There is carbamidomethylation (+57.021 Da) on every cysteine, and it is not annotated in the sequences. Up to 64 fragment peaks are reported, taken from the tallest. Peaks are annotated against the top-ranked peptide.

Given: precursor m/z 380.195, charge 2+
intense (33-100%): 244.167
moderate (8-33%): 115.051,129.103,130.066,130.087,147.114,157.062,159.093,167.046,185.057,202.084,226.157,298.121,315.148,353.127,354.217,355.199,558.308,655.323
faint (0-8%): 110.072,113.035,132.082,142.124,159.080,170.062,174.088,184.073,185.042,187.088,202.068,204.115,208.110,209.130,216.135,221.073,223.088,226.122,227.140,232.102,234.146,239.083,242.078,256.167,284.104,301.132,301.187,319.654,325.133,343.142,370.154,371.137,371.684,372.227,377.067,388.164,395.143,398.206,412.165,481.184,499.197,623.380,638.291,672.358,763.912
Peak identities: 147.114 = y(1), 244.167 = y(2), 372.227 = y(3), 558.308 = y(4), 672.358 = y(5), 202.084 = b(2), 388.164 = b(3), 129.103 = y(1)-H2O, 130.087 = y(1)-NH3, 226.157 = y(2)-H2O, 227.140 = y(2)-NH3, 354.217 = y(3)-H2O, 355.199 = y(3)-NH3, 655.323 = y(5)-NH3, 184.073 = b(2)-H2O, 185.057 = b(2)-NH3, 370.154 = b(3)-H2O, 371.137 = b(3)-NH3, 499.197 = b(4)-NH3, 174.088 = a(2), 371.684 = parent-NH3 2+, 226.122 = int(QP), 301.132 = int(NW), 315.148 = int(WQ), 159.093 = Imm-W
Sequence: SNWQPK (prob. 99%)
Modified residues: none
Molecular formula: C34H50N10O10
Calculated mass: 758.3711 Da
Matched intensity: 69%
Taxon: Homo sapiens
Neutral mass: 758.375 Da

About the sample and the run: Source species: Homo sapiens. How were the ions fragmented? By HCD.